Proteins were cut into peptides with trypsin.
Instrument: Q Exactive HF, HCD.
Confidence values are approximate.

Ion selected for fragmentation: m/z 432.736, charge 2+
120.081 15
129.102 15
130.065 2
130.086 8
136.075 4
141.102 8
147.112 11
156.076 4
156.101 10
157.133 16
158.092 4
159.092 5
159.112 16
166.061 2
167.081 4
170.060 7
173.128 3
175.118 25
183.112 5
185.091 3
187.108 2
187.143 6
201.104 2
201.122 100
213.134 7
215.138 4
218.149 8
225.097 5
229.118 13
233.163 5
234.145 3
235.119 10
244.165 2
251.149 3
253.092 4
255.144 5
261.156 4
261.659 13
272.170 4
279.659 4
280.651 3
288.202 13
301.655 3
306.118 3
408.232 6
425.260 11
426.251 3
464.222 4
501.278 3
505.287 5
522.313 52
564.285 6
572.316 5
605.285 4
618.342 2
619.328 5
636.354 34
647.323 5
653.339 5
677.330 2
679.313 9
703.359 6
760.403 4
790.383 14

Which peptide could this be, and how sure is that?
DINPHIR
Conf.: 0.99
Also possible: nothing close

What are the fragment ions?
175.118 (y(1)); 288.202 (y(2)); 425.260 (y(3)); 522.313 (y(4)); 261.659 (y(4)^2+); 636.354 (y(5)); 229.118 (b(2)); 158.092 (y(1)-17); 408.232 (y(3)-17); 505.287 (y(4)-17); 619.328 (y(5)-17); 201.122 (a(2)); 235.119 (int PH); 251.149 (int HI)

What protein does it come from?
Ubiquitin-like modifier-activating enzyme 1 Y (Uba1y, P31254), residues 537 to 543.

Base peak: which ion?
At m/z 201.122 the ion is a(2), which denotes the first 2 residues (DI), charge 1+, minus CO.

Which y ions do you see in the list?
y1, y2, y3, y4 and y5.